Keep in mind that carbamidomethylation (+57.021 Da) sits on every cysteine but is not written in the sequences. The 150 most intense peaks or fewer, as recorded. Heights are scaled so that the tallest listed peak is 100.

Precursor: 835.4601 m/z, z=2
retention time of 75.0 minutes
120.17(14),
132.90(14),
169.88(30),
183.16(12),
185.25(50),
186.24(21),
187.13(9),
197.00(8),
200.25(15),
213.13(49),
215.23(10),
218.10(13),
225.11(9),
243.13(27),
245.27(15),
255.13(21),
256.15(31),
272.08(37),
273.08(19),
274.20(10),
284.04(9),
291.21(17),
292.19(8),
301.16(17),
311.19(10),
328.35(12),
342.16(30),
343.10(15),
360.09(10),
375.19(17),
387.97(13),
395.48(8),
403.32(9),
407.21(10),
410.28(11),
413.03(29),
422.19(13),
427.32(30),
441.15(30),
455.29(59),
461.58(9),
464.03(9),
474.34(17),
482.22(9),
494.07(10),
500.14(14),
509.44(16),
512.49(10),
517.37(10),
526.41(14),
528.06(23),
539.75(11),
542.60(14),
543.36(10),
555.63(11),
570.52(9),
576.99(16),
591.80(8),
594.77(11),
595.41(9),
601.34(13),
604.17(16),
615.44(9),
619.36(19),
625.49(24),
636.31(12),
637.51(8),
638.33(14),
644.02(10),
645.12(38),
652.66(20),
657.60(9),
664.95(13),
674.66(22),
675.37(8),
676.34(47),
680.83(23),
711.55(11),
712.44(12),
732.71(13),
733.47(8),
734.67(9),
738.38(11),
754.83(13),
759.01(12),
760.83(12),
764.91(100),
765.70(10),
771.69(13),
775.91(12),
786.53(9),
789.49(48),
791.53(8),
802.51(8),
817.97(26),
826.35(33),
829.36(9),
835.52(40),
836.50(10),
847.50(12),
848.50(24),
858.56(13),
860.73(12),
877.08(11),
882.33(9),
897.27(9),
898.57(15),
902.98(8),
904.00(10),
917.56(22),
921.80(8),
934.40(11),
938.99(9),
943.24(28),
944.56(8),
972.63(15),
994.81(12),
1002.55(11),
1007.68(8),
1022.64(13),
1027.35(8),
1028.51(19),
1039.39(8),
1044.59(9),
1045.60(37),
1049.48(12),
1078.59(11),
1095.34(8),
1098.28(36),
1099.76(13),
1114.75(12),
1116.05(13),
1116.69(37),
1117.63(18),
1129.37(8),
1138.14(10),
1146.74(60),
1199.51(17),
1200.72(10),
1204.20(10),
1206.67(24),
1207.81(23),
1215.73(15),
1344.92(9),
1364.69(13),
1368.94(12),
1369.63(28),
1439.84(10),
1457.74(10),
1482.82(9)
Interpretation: LVLEVAQQLGEN[Deamidated]TVR
Match confidence: 95%
PTMs: deamidation on N12
Theoretical neutral mass: 1668.9046 Da
Protein match: ATP synthase subunit beta (atpD, A0A1S1P256)
Species: Methylorubrum extorquens
Ion assignments:
- 185.25: a2
- 213.13: b2
- 256.15: y2-H2O
- 274.20: y2
- 375.19: y3
- 427.32: a4
- 455.29: b4
- 526.41: a5
- 601.34: y5-H2O
- 619.36: y5
- 625.49: b6
- 676.34: y6
- 789.49: y7
- 826.35: p-H2O^2+
- 917.56: y8
- 1028.51: y9-NH3
- 1045.60: y9
- 1116.69: y10
- 1117.63: y10 13C
- 1215.73: y11
- 1457.74: y13

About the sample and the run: Species of origin: Methylorubrum extorquens PA1. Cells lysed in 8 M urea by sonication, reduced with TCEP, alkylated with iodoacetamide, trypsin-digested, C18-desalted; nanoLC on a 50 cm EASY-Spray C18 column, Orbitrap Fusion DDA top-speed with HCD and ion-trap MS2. Sample conditions: strain: PA1; material: bacterial cells. Digest: trypsin. Acquired on Orbitrap Fusion with HCD. Fragment tolerance: 0.5 m/z.